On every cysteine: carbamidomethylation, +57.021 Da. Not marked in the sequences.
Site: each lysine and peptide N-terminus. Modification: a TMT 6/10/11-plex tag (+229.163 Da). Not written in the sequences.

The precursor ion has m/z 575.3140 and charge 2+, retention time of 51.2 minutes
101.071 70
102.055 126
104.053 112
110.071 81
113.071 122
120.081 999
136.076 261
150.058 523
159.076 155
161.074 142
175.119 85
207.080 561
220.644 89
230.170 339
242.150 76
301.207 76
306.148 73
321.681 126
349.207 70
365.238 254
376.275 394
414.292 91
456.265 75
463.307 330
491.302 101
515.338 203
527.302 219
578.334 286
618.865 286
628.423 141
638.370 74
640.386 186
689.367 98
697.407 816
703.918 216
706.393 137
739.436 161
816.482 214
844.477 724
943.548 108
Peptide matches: {"PEAIGFVGM": "very high, 99%"}
Modified residues: only the fixed ones
Elemental formula: C50[13C]4H85N10[15N]O14S
Calculated mass: 1148.6103 Da
Backbone bonds with an ion: 7 of 8
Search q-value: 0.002
Observed mass: 1148.613 Da
Ion assignments:
150.058	y1
207.080	y2
306.148	y3
456.265	b2
527.302	b3
640.386	b4
697.407	b5
844.477	b6
943.548	b7
816.482	a6
242.150	int(AIG)
102.055	Imm-E
104.053	Imm-M
120.081	Imm-F
230.170	intact tag

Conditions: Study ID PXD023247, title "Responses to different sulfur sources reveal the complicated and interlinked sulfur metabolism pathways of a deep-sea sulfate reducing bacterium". The specimen is from Oceanidesulfovibrio marinus. Sample details: run type: fraction series; strain: CS1; material: cells. The enzyme used for digestion was trypsin. Run on Q Exactive Plus, fragmented with HCD.